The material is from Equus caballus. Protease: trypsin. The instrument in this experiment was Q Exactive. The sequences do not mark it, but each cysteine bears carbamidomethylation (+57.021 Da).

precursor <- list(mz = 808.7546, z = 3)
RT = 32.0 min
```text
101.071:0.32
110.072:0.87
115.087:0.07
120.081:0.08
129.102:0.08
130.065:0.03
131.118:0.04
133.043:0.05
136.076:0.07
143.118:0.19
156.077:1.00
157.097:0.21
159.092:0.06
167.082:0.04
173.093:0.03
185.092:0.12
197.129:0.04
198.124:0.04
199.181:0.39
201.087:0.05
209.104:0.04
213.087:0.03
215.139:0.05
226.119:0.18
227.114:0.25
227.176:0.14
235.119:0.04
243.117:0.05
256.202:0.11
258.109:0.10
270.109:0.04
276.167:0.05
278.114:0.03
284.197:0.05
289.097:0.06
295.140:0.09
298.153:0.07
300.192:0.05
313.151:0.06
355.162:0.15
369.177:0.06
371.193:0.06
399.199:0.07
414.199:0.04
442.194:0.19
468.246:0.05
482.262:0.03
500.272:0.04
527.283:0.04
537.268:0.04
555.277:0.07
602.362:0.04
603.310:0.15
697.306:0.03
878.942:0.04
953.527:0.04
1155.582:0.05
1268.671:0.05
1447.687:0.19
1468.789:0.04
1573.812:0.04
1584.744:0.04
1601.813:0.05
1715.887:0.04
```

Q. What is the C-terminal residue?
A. Histidine, H.

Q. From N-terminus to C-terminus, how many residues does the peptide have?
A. It has 22 residues.

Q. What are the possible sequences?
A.
- SPQELLCGASLISDRWVLTAAH 0.99

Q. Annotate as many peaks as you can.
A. 101.07 Q immonium, 110.07 H immonium, 133.04 C(cam) immonium, 156.08 y1, 157.10 a2, 159.09 W immonium, 167.08 b2-H2O, 173.09 int. TA, 185.09 b2, 197.13 int. LT-H2O, 198.12 int. PQ-CO, 199.18 int. LL-CO, 209.10 y2-H2O, 215.14 int. LT, 226.12 int. PQ, 227.11 y2, 227.18 int. LL, 258.11 int. QE, 289.10 int. CGA, 295.14 b3-H2O, 298.15 y3, 313.15 b3, 355.16 int. PQE, 371.19 int. QEL, 399.20 y4, 414.20 a4, 442.19 b4, 468.25 int. PQEL, 527.28 a5, 537.27 b5-H2O, 555.28 b5, 878.94 y16++, 953.53 y8, 1155.58 y10, 1268.67 y11, 1468.79 y13

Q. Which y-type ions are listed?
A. y1, y2, y3, y4, y8, y10, y11, y13 and y16.

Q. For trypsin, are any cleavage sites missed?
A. 1, located after R15.